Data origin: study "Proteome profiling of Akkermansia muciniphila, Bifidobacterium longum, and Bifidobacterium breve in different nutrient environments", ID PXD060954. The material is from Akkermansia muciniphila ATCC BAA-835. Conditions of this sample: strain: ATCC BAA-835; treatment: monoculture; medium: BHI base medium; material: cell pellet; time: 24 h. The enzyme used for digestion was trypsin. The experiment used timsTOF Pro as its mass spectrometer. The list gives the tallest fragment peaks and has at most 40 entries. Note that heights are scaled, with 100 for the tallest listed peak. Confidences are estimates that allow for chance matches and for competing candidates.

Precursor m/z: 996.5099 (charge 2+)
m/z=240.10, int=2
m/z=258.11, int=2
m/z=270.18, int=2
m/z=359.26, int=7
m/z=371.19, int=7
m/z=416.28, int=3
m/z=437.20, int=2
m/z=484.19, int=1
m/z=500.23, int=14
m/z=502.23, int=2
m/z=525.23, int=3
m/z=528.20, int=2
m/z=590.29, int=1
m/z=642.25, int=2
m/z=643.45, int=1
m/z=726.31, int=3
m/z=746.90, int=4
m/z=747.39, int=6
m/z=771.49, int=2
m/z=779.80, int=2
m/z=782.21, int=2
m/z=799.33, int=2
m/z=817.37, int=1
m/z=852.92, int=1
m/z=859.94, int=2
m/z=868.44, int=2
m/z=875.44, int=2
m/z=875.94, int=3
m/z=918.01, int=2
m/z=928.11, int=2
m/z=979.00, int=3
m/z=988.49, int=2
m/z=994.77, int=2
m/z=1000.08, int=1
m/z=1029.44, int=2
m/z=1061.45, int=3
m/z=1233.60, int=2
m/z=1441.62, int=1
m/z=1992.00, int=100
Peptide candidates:
- LEQEPEWDGHELIGVLK - 90%
Mods: none | Precursor error: +2.6 ppm | Bond coverage: 6 of 16 | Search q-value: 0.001 | Source protein: Glutamate--tRNA ligase (gltX, B2UN91) | Position in protein: 365-381 | Organism: Akkermansia muciniphila | Order taken from the database: L1-E2, P5-H10, E11-I13, V15-K17
Fragment assignments: y3+ (359.26) | b3+ (371.19) | y4+ (416.28) | b4+ (500.23) | y13++ (746.90) | y7+ (771.49) | b14++ (817.37) | y15++ (875.44) | y15++ iso1 (875.94) | precursor+ (1992.00)